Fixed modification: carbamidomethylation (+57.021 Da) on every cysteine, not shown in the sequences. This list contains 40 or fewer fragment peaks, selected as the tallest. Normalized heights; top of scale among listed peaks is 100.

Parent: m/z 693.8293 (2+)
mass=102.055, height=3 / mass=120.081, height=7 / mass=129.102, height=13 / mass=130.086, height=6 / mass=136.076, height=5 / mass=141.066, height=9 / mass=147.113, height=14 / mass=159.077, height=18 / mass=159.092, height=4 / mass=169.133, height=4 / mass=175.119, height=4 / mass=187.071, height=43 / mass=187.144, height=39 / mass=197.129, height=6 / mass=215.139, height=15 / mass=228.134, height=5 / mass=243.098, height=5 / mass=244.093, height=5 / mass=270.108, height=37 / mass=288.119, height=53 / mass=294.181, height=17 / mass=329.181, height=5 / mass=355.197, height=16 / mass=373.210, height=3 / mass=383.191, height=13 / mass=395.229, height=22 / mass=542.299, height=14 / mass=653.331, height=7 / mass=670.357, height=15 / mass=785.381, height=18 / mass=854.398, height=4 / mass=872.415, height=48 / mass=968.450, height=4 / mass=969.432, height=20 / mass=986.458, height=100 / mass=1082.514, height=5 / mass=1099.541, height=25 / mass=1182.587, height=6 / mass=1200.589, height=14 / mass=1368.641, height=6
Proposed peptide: GETLNSDQFTFK (0.99)
Modified residues: none
Theoretical neutral mass: 1385.6463 Da
Precursor error: -1.6 ppm
Intensity explained: 91%
Bond coverage: 10 of 11
Neutral mass: 1385.644 Da
Order not shown by the fragments: G1-E2
Identified fragments: y1 147.113, y2 294.181, y3 395.229, y4 542.299, y5 670.357, y6 785.381, y7 872.415, y8 986.458, y9 1099.541, y10 1200.589, b2 187.071, b3 288.119, y1-H2O 129.102, y1-NH3 130.086, y5-NH3 653.331, y7-H2O 854.398, y8-H2O 968.450, y8-NH3 969.432, y9-NH3 1082.514, y10-H2O 1182.587, b3-H2O 270.108, b4-H2O 383.191, a2 159.077, internal TL-CO 187.144, internal TL-H2O 197.129, internal TL 215.139, internal LN 228.134, internal DQ 244.093, internal TLN 329.181, Imm-E 102.055, Imm-F 120.081

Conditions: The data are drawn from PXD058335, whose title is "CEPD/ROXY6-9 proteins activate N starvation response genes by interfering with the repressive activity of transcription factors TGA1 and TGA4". This sample is of Arabidopsis thaliana origin. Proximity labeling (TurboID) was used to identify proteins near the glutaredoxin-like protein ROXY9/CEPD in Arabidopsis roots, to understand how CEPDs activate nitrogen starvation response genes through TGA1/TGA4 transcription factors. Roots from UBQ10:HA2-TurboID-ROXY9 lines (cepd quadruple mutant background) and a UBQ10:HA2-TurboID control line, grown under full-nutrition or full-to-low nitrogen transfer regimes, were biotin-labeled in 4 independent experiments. The sample: strain: Col-0; material: root; treatment: biotin 150 µM, 1 h; extract: streptavidin pull-down of biotinylated proteins. Digestion of the proteins employed trypsin. Recorded on Q Exactive HF. The software merged each recognised isotope cluster into one peak at charge 1.